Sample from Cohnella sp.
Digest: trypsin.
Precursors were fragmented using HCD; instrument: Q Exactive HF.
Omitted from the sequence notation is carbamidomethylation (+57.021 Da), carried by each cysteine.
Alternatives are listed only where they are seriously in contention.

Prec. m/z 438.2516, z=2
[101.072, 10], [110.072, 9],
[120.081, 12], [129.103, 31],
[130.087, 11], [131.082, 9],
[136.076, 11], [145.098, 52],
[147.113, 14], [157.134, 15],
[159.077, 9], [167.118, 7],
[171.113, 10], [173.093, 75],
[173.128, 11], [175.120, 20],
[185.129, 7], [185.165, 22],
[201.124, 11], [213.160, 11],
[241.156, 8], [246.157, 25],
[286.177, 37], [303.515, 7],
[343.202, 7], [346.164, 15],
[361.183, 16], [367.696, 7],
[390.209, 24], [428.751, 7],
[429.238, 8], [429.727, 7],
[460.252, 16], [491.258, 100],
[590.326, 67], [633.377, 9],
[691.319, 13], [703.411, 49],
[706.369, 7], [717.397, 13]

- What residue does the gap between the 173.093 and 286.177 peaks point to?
  Peak-to-peak difference 113.084; matches leucine or isoleucine (L/I), residue mass 113.084.

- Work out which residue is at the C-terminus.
  Arginine [R].

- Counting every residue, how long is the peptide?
  A total of 9 residues.

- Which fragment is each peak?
  int TG-CO at 131.082, a2 at 145.098, int AL-CO at 157.134, int TG at 159.077, b2 at 173.093, int VT-CO at 173.128, y1 at 175.120, int AL at 185.129, int LV-CO at 185.165, int VT at 201.124, int LV at 213.160, b3 at 286.177, y7-H2O^2+ at 343.202, y4 at 390.209, y5 at 491.258, y6 at 590.326, y7 at 703.411

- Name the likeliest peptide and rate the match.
  * TALVTGASR (99%)

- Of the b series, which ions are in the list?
  b2 and b3.

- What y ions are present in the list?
  y1, y4, y5, y6 and y7.